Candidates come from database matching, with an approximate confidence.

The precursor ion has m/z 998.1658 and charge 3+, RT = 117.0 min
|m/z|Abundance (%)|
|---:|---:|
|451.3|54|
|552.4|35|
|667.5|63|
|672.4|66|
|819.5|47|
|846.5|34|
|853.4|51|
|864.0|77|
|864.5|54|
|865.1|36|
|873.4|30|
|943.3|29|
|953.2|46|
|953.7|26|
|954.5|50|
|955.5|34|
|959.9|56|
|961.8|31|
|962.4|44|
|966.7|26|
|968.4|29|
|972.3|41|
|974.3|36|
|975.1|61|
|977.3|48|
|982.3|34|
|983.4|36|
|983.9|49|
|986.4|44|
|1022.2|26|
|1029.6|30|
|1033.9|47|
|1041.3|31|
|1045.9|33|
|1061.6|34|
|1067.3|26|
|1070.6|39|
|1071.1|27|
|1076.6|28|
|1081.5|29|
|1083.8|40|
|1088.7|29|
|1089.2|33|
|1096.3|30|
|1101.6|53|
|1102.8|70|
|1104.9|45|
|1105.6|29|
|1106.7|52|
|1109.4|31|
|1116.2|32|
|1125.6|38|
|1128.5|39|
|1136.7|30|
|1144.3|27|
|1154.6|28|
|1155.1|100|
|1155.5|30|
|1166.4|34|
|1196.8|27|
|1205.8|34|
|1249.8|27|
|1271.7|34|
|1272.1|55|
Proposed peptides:
- [TMTpro]-GNPVFTGEVDC[Carbamidomethyl]TYFFTWDTK[TMTpro]: near certain
Modified residues: a TMTpro tag on the N-terminus, carbamidomethylation on C11 and a TMTpro tag on K20; Elemental formula: C126[13C]14H200N26[15N]4O40S; Monoisotopic mass: 2991.4610 Da
Ions assigned: 451.3 (y1) | 552.4 (y2) | 667.5 (y3) | 853.4 (y4) | 954.5 (y5) | 1101.6 (y6) | 672.4 (b4) | 819.5 (b5) | 1070.6 (b16^2) | 1271.7 (b19^2) | 1154.6 (b17-H2O^2) | 955.5 (y5 iso1)

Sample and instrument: Sample species: Macaca mulatta. Sample details: run type: fraction series; material: seminal fluid; mixed conditions: pre-THC, moderate THC, heavy THC and post-discontinuation samples plus pooled reference. Proteins were cut into peptides with trypsin. Acquired on Orbitrap Fusion. Fragments were measured at unit resolution, so match them within 0.5 m/z.